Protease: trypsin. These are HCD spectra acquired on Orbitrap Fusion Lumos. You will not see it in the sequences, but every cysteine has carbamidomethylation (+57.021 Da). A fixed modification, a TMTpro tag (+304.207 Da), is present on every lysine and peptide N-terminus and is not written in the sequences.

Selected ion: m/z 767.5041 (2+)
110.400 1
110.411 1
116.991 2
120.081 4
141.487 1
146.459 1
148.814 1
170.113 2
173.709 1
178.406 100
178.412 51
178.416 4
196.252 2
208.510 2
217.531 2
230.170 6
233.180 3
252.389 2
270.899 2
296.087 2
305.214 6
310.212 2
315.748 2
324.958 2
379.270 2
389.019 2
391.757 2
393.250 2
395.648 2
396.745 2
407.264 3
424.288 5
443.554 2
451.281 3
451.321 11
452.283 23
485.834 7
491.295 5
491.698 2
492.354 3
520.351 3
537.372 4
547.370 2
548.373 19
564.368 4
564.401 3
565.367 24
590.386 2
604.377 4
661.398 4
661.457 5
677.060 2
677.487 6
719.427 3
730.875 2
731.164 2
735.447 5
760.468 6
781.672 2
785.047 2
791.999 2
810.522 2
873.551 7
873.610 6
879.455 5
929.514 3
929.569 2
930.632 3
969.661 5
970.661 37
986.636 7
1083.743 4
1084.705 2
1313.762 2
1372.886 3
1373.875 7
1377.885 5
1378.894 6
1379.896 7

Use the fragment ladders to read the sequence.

Precursor record: m/z 767.5041 | charge 2+ | neutral mass 1532.994 Da.

y ladder as read from the C-terminus, with water plus a proton (19.018) as the base:
y1 451.321: +432.303 = K(+304.21)
y2 548.373: +97.052 = P
y3 661.457: +113.084 = L/I
y5 873.610: +212.153 = a gap that may be L/I + V (this step gives no order)
y6 930.632: +57.022 = G
Last y -> MH+ (whole peptide): 603.37 = a gap that may be L/I + W, after taking off the terminal +304.21 (this step gives no order)

b fragments, read from the N-terminus, starting with one proton (1.007):
b1 491.295: +490.288 = W with the terminal +304.21
b2 604.377: +113.082 = L/I
b3 661.398: +57.021 = G
b4 760.468: +99.070 = V
b5 873.551: +113.083 = L/I
b6 986.636: +113.085 = L/I
From the final b ion to the full peptide (MH+, water subtracted): 529.35 = a gap that may be K(+304.21) + P (this step gives no order)

Peptide match WLGVLLPK; calc. mass 1532.994 Da. The ladders do not distinguish L from I.

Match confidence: 0.99
Ions assigned:
y(2)	548.373
y(1)	451.321
b(5)	873.551
b(6)	986.636
intact tag	305.214
b(4)	760.468
y(5)	873.610
b(1)	491.295
y(3)	661.457
b(3)	661.398
b(2)	604.377
y(6)	930.632